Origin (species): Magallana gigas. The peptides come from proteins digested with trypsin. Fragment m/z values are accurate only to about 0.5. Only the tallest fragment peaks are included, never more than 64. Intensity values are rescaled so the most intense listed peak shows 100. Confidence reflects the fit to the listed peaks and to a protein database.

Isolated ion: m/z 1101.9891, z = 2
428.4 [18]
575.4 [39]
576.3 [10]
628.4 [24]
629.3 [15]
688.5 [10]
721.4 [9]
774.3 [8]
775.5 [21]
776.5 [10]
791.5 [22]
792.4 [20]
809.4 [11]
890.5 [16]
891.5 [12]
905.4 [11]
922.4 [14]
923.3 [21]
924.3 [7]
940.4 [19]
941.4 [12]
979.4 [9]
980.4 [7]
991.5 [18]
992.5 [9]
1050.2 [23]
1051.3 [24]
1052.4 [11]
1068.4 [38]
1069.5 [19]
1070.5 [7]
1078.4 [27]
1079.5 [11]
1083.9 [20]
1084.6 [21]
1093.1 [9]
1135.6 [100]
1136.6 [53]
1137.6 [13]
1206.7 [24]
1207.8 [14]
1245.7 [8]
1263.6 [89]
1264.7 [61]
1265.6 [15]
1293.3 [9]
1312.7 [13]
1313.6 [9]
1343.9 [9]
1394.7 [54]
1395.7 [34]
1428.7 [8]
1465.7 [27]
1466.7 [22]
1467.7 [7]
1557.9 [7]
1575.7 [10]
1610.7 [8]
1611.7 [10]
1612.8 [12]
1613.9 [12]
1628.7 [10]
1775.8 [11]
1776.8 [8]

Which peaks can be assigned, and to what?
428.4: y4
575.4: y5 +F
688.5: y6 +I
775.5: y7 +S
890.5: y8 +D
991.5: y9 +T
1135.6: y11 +GS
1206.7: y12 +A
1263.6: y13 +G
1394.7: y14 +M
1465.7: y15 +A
1612.8: y16 +F
809.4: b7
940.4: b8 +M
1068.4: b10 +GA
1428.7: b14
1628.7: b16 +SI
1775.8: b17 +F
1245.7: y13-H2O
791.5: b7-H2O
922.4: b8-H2O
923.3: b8-NH3
979.4: b9-H2O
1610.7: b16-H2O
1611.7: b16-NH3
1051.3: b10-NH3 or y20(2+)
1093.1: precursor-H2O(2+)
576.3: y5 13C
776.5: y7 13C
924.3: b8-NH3 13C
941.4: b8 13C
992.5: y9 13C
1069.5: b10 13C
1136.6: y11 13C
1207.8: y12 13C
1264.7: y13 13C
1395.7: y14 13C
1466.7: y15 13C
1613.9: y16 13C
1776.8: b17 13C

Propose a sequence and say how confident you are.
TNMDEFAMGAGSTDSIFGPVR (99%)